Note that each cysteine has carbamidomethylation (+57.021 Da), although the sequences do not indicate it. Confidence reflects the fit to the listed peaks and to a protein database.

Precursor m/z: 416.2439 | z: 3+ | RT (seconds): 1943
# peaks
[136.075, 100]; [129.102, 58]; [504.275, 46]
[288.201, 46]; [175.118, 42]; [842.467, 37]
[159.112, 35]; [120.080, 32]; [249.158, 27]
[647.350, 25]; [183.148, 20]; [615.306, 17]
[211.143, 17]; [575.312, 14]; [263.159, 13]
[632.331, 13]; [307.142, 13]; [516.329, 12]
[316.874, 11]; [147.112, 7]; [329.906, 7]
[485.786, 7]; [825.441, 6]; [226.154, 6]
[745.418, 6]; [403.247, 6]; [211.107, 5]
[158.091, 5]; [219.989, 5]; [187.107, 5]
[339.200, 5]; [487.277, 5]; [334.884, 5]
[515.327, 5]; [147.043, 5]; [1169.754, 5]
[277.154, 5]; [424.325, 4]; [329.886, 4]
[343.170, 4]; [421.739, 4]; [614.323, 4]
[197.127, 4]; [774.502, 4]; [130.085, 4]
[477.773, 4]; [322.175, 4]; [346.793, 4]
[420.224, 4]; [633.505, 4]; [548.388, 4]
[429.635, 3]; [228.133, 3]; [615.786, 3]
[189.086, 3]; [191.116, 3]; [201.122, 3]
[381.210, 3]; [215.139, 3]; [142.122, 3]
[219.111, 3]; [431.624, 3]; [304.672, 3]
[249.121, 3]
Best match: YIKPLQSEIR (confidence 99%)
Mods: none
Calculated mass: 1245.7081 Da
Mass error: +1.4 ppm
Intensity explained: 53%
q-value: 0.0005
Source protein: Probable dolichyl-phosphate-mannose--protein mannosyltransferase 7 (PMT7, Q06644)
Species: Saccharomyces cerevisiae
Neutral mass: 1245.710 Da
Fragment assignments: 136.075 is immonium Y | 158.091 is y1-NH3 | 175.118 is y1 | 183.148 is internal PL-CO | 211.143 is internal PL | 226.154 is internal KP | 249.158 is a2 | 277.154 is b2 | 288.201 is y2 | 339.200 is internal PLQ | 421.739 is y7++ | 485.786 is y8++ | 504.275 is y4 | 614.323 is y5-H2O | 615.306 is y5-NH3 | 632.331 is y5 | 745.418 is y6 | 825.441 is y7-NH3 | 842.467 is y7

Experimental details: In terms of species, the sample is from Saccharomyces cerevisiae. The sample was digested using trypsin. Fragmentation by HCD; spectra measured on Q Exactive.